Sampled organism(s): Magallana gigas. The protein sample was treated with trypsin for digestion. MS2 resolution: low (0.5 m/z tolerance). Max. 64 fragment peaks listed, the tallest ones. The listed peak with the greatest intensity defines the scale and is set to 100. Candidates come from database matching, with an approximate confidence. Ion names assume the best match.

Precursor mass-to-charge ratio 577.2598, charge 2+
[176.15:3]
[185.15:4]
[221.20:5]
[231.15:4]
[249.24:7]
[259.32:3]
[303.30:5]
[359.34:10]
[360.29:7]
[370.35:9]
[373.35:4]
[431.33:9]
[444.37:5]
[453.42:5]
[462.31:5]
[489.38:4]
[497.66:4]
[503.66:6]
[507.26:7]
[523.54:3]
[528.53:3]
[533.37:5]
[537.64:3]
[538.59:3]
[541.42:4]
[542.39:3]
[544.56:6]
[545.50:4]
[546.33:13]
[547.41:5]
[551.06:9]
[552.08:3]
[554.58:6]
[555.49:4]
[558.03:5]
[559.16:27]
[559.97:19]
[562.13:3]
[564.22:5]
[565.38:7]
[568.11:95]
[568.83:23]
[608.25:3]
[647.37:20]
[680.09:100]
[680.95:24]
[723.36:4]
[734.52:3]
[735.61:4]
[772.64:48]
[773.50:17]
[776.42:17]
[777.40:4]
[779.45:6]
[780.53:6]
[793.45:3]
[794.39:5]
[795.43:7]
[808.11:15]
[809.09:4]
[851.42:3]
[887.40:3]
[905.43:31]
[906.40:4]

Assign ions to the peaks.
221.20 → a(2)
231.15 → b(2)-H2O
249.24 → b(2)
303.30 → y(2)
431.33 → y(3)
507.26 → b(4)
546.33 → y(4)
547.41 → y(4) iso1
568.11 → prec-H2O(2+)
608.25 → b(5)
647.37 → y(5)
723.36 → b(6)
776.42 → y(6)
777.40 → y(6) iso1
851.42 → b(7)
887.40 → y(7)-H2O
905.43 → y(7)
906.40 → y(7) iso1

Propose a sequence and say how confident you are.
1) FTEETDQQR	almost certain, 99%

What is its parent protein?
tRNA selenocysteine-associated protein 1 (CGI_10026956, K1R8I0), residues 114 to 122; number of other genes with the same peptide: 4.

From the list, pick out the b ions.
b2, b4, b5, b6 and b7.

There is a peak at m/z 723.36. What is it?
You are looking at b(6) at m/z 723.36, which corresponds to the first 6 residues (FTEETD), charge 1+.

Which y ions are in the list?
y2, y3, y4, y5, y6 and y7.